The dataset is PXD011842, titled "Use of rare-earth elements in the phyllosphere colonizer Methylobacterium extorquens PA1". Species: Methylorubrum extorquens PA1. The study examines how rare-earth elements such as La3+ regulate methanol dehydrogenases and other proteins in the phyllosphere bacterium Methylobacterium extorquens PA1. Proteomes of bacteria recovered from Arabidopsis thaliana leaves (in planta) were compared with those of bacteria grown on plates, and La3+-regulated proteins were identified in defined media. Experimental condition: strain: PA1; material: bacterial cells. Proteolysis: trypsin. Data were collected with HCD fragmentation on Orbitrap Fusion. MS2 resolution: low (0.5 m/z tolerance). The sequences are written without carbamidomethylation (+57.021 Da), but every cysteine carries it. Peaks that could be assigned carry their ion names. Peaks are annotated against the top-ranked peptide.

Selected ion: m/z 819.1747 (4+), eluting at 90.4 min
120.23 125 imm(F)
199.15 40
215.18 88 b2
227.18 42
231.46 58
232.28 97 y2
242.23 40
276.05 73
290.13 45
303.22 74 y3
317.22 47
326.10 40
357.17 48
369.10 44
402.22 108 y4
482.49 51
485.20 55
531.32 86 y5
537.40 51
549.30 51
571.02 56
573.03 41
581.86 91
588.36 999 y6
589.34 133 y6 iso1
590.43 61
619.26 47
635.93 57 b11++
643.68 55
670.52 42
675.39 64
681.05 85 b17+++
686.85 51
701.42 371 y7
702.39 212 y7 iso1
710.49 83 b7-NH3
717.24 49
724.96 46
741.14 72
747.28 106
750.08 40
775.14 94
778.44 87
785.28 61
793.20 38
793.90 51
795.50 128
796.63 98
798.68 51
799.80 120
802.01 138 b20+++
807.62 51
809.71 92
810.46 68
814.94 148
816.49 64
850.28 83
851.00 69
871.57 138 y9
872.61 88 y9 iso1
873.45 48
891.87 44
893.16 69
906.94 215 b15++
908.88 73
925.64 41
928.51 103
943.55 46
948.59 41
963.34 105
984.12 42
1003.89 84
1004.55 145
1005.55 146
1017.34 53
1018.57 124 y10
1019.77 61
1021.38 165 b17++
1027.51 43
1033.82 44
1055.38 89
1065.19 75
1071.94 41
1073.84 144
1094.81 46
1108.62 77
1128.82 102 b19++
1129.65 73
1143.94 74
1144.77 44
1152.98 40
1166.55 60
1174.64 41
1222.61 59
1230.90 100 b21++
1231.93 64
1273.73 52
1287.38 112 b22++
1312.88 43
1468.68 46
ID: LTVDAVKEREEWELLNN(deam)SQFGLLGEVAGR
Confidence: 0.25
Runners-up: LTVDAVKEREEWELLN(deam)NSQFGLLGEVAGR (confidence 0.05)
The doubt is over which residue is modified.